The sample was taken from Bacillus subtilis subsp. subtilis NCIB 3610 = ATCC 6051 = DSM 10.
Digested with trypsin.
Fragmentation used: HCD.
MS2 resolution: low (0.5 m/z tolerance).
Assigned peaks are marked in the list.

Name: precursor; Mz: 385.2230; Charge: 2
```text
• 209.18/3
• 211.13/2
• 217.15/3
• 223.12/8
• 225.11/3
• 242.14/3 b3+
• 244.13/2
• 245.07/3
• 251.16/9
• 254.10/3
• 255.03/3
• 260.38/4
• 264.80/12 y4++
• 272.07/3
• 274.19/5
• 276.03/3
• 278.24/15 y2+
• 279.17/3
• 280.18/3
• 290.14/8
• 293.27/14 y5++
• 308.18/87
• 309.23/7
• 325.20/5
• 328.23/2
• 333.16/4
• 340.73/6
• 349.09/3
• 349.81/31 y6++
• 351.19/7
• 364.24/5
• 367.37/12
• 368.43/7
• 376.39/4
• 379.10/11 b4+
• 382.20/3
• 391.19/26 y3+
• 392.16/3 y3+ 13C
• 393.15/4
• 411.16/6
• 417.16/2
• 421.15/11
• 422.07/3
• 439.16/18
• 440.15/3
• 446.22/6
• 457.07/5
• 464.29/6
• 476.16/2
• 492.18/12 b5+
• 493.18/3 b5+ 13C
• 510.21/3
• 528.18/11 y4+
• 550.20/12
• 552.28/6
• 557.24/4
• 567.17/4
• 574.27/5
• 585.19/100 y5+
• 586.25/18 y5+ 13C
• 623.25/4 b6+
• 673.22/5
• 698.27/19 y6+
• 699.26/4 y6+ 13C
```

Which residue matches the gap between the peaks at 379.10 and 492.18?
The residue matching the gap of 113.08 is leucine or isoleucine (L/I), residue mass 113.08.

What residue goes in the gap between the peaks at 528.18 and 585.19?
Between the peaks lies a gap of 57.01, matching glycine (G), for which the residue mass is 57.02.

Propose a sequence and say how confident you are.
ALGHLMK [0.99]

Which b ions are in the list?
b3, b4, b5 and b6.

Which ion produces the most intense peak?
That's y5+ at m/z 585.19, in other words the last 5 residues (GHLMK), charge 1+.

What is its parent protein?
Uncharacterized protein YitL (yitL, O06747), residues 277 to 283.